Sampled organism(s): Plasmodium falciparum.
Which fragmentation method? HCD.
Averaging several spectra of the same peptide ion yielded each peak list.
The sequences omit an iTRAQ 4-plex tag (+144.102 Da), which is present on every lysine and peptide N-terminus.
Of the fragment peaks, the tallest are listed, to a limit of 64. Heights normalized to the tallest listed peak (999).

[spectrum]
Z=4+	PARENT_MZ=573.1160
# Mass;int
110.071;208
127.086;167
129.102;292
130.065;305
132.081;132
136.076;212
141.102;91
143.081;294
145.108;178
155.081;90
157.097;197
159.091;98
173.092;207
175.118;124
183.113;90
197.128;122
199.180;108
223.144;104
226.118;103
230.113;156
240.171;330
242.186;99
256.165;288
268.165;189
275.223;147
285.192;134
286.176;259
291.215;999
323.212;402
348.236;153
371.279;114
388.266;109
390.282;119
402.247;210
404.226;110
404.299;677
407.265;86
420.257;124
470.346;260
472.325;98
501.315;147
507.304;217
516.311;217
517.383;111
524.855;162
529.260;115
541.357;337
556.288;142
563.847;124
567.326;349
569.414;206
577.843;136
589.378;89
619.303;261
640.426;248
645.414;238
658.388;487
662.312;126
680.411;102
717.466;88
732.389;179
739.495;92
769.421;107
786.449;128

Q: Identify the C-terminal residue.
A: K, that is, lysine.

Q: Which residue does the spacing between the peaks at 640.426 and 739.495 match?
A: For a gap of 99.069, the match is valine (V), with residue mass 99.068.

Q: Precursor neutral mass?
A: 2288.435 Da; that is (m/z − 1.00728) times 4.

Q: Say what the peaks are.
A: 291.215 is y1 +K; 404.299 is y2 +L; 541.357 is y3 +H; 640.426 is y4 +V; 739.495 is y5 +V; 524.855 is y8^2 +PVL; 645.414 is b3 +KLD; 323.212 is b3^2; 516.311 is b6^2 +LWS; 507.304 is b6-18^2; 563.847 is b7-18^2; 407.265 is internal LPPV; 110.071 is immonium H; 159.091 is immonium W; 145.108 is whole tag

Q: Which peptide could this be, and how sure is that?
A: KLDLWSLPPVLVVHLK, 99%

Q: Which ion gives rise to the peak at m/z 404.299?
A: What appears at m/z 404.299 is y2, namely the last 2 residues (LK), charge 1+.